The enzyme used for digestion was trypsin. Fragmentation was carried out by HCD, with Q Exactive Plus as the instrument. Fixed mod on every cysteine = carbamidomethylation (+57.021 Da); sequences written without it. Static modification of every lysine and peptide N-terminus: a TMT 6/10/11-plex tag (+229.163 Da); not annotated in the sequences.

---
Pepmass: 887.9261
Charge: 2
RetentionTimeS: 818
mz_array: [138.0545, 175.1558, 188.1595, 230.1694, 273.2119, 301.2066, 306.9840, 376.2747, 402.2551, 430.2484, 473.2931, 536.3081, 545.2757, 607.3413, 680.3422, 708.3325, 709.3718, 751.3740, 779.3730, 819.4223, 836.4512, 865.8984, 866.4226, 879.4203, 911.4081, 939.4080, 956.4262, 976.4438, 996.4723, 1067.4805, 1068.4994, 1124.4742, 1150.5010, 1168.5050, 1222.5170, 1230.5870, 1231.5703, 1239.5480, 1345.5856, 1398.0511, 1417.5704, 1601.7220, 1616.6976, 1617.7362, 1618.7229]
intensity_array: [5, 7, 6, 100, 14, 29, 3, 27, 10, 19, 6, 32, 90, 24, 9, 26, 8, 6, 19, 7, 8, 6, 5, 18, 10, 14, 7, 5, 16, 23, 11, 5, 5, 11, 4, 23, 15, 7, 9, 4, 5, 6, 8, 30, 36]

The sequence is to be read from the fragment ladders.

The precursor has m/z 887.9261 and charge 2+, which gives a neutral mass of 1773.838 Da.

y ions in order from the C-terminus, measured from water plus a proton (19.018):
y1 376.2747: +357.2569 = K(+229.16)
y2 536.3081: +160.0334 = C(+57.02)
y3 607.3413: +71.0332 = A
y5 836.4512: +229.1099 = perhaps Q + T (order unknown)
y6 996.4723: +160.0211 = C(+57.02)
y8 1230.5870: +234.1147 = perhaps A + Y, or F + S, or H + P (order unknown)
The gap from the last y ion to the whole peptide (MH+) is 544.26, which corresponds to residues not identified by this step

b-ion series, N-terminus onward, starting at 1.007 (a proton):
b1 301.2066: +300.1993 = A with the terminal +229.16
b2 430.2484: +129.0418 = E
b3 545.2757: +115.0273 = D
b4 708.3325: +163.0568 = Y
b5 779.3730: +71.0405 = A
b6 939.4080: +160.0350 = C(+57.02)
b7 1067.4805: +128.0725 = Q
b9 1239.5480: +172.0675 = perhaps A + T, or D + G (order unknown)
Mass difference, last b ion to MH+ minus H2O: 517.29 = perhaps C(+57.02) + K(+229.16) (order unknown)

b 1067.4805 plus y 607.3413 differs from the neutral mass plus two protons by 101.03 = T

The peptide that matches is AEDYACQTACK, with a calculated mass of 1773.843 Da.

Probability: 99%
Annotation: 376.2747 (y1), 536.3081 (y2), 607.3413 (y3), 836.4512 (y5), 996.4723 (y6), 1230.5870 (y8), 1345.5856 (y9), 301.2066 (b1), 430.2484 (b2), 545.2757 (b3), 708.3325 (b4), 779.3730 (b5), 939.4080 (b6), 1067.4805 (b7), 1168.5050 (b8), 1239.5480 (b9), 819.4223 (y5-17), 1150.5010 (b8-18), 1222.5170 (b9-17), 273.2119 (a1), 402.2551 (a2), 680.3422 (a4), 911.4081 (a6), 879.4203 (prec-17(2+)), 230.1694 (intact tag)